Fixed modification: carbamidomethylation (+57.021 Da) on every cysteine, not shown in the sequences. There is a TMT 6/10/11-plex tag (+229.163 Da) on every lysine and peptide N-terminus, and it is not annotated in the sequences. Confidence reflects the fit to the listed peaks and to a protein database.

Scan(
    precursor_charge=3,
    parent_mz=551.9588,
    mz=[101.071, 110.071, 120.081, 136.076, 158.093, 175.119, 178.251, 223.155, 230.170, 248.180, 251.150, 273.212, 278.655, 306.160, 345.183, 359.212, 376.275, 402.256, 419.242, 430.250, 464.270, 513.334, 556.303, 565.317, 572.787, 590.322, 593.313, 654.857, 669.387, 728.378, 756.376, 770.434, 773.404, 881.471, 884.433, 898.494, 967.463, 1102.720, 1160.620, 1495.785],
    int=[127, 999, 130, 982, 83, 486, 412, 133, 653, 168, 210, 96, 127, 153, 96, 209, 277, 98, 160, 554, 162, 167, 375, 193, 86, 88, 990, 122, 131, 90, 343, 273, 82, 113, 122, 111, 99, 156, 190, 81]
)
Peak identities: 101.071 is Imm-Q, 110.071 is Imm-H, 136.076 is Imm-Y, 158.093 is y1-NH3, 175.119 is y1, 223.155 is int LH-CO, 230.170 is cleaved tag, 251.150 is int LH, 278.655 is y4++, 306.160 is y2, 359.212 is b1, 402.256 is a2, 419.242 is y3, 430.250 is b2, 556.303 is y4, 565.317 is a3, 593.313 is b3, 669.387 is y5, 728.378 is a4, 756.376 is b4, 770.434 is y6, 881.471 is y7-NH3, 884.433 is b5, 898.494 is y7, 967.463 is b6-H2O
Candidate: EAYYQTLHLMR, probability 99%
Modifications: only the fixed ones | Formula: C72[13C]4H117N18[15N]O20S | Theoretical neutral mass: 1652.8548 Da | Intensity explained: 77% | Backbone bonds with an ion: 10 of 10 | Protein: Serine/threonine-protein kinase RIO3 (RIOK3, O14730) | Taxon: Homo sapiens | Precursor neutral mass: 1652.855 Da

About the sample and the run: The sample originates from Homo sapiens. The proteins underwent trypsin digestion. Measured on Q Exactive.